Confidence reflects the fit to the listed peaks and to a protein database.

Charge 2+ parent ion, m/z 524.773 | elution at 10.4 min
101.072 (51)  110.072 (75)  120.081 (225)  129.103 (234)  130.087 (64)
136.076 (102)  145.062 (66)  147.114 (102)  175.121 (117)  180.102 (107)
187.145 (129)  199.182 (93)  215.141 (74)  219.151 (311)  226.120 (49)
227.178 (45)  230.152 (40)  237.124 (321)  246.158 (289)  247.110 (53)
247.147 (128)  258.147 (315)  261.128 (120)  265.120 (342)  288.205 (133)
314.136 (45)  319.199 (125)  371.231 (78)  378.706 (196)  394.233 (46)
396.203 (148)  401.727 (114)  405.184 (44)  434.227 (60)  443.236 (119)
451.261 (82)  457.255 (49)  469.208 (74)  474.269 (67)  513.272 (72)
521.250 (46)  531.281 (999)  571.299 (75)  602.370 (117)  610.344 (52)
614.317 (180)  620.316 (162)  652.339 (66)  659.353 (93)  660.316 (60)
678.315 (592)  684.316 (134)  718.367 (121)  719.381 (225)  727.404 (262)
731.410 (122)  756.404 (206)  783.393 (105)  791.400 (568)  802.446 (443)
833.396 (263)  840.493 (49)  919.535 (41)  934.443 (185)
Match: SGIIM[Oxidation]PDTAK (confident, 99%)
Modifications: oxidation on M5
Chemical formula: C44H77N11O16S
Bond coverage: 7 of 9
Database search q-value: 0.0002
Source protein: Co-chaperonin GroES (groES, A0A8S0XB40)
Protein positions: 23-32
Organism: Acididesulfobacillus acetoxydans
Precursor neutral mass: 1047.531 Da
Fragment matches: 147.11: y1; 319.20: y3; 434.23: y4; 531.28: y5; 678.32: y6; 791.40: y7; 396.20: y7++; 145.06: b2; 258.15: b3; 371.23: b4; 129.10: y1-H2O; 130.09: y1-NH3; 513.27: y5-H2O; 614.32: y6-CH4SO; 727.40: y7-CH4SO; 840.49: y8-CH4SO; 230.15: a3; 314.14: PDT internal
Further peaks fit a co-eluting peptide: ITDFQGNPR, 2+, precursor 524.27. Ions: 175.12: y1; 215.14: b2; 443.24: y4; 571.30: y5; 718.37: y6; 833.40: y7; 934.44: y8

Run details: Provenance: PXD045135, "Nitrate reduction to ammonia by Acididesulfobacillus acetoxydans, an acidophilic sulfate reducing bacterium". Organism: Acididesulfobacillus acetoxydans. Conditions of this sample: strain: DSM 29876; material: cells; medium: anoxic basal medium with glycerol and yeast extract; time: mid-exponential phase; treatment: nitrate as electron acceptor (20 mM nitrate). Digest: trypsin. The instrument was Orbitrap Exploris 480, and the fragmentation method was HCD.